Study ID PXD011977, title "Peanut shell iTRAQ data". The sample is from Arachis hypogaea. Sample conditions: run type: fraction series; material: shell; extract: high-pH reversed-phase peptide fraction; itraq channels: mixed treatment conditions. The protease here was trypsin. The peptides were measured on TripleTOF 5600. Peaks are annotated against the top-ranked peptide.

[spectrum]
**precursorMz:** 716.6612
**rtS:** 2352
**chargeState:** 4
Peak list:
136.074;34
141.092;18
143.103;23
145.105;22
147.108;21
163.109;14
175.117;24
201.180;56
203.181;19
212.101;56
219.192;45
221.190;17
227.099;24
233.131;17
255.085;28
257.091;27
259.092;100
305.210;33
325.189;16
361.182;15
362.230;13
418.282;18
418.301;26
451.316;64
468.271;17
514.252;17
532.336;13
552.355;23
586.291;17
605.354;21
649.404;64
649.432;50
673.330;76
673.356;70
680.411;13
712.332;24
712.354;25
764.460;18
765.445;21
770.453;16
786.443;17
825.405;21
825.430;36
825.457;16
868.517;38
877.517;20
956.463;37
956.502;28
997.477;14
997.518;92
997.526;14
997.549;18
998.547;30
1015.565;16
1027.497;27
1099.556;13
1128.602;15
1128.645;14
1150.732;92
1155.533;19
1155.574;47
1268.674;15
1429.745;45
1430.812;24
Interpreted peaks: 1150.732 is b6, 997.518 is y8, 673.330 is y5, 868.517 is b11-H2O(2+), 136.074 is imm. Y, 305.210 is whole tag, 175.117 is y1, 605.354 is b4, 877.517 is b11(2+), 770.453 is b9(2+), 680.411 is b8-NH3(2+), 362.230 is b1
Best hit: [iTRAQ8plex]-GSVGIK[iTRAQ8plex]PEYLTIPNIPNTWR, probability 90%
Molecular formula: C118[13C]14H211N33[15N]2O35; Theoretical neutral mass: 2862.6217 Da; Precursor mass error: -2.1 ppm; Bonds covered: 8 of 19